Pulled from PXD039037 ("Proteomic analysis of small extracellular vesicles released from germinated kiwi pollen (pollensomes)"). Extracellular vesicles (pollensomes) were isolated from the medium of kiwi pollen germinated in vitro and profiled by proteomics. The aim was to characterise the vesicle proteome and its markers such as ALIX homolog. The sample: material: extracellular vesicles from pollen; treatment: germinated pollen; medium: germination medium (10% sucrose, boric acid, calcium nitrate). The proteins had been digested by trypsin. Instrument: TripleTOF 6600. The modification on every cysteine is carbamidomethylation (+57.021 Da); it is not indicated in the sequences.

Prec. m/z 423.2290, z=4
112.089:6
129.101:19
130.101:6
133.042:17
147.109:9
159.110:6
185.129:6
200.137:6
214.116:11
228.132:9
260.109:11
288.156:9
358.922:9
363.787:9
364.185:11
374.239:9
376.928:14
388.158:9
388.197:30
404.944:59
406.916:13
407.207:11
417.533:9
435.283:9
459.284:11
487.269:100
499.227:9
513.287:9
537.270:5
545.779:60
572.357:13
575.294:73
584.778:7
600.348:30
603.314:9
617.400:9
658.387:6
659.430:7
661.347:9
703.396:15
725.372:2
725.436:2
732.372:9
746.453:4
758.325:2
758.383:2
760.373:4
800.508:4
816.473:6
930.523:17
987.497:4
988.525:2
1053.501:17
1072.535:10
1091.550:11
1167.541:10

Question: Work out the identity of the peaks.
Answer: 133.042 = immonium C(cam), 200.137 = int NL-CO, 228.132 = int NL, 288.156 = y5++, 364.185 = y9+++, 388.197 = b3, 407.207 = y3, 487.269 = b4, 537.270 = y9-NH3++, 545.779 = y9++, 572.357 = a5, 575.294 = y5, 600.348 = b5, 703.396 = y6, 758.383 = b13++, 760.373 = b6, 816.473 = y7, 930.523 = y8, 987.497 = b8, 1072.535 = y9-H2O

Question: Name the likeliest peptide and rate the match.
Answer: KVCVLCNLKPATMR
Assignment confidence: 99%
Alternatives: none found

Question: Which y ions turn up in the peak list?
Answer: y3, y5, y6, y7, y8 and y9.

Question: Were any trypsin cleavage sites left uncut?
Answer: Number missed: 1, directly after K1.